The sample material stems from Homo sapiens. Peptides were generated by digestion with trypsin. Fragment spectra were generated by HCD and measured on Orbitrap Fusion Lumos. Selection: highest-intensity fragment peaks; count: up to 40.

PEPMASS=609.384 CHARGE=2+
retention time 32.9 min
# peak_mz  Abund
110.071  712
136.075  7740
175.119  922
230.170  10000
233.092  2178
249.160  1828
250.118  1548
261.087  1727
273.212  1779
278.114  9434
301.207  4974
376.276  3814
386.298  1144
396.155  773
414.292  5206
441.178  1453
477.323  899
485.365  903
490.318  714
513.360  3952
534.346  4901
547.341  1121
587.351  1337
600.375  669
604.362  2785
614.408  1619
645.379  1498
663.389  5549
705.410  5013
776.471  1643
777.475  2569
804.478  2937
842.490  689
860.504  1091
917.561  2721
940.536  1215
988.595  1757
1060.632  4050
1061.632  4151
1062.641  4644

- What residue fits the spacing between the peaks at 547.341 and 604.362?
  Spacing 57.021 -> glycine (G), residue mass 57.021.

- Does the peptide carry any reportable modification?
  Yes. Present: a TMT 6/10/11-plex tag on the N-terminus and a TMT 6/10/11-plex tag on K8.

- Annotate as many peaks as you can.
  y1	376.28
y2	490.32
y3	547.34
y4	604.36
y5	705.41
y6	804.48
y7	917.56
b1	301.21
b2	414.29
b3	513.36
b4	614.41
b7	842.49
a1	273.21
a2	386.30
a3	485.37
precursor-H2O 2+	600.38
cleaved tag	230.17

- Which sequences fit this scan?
  * [+229.1629]-ALVTGGNK[+229.1629]: 0.99

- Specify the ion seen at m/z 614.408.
  That's b4 at m/z 614.408, in other words the first 4 residues (ALVT), charge 1+.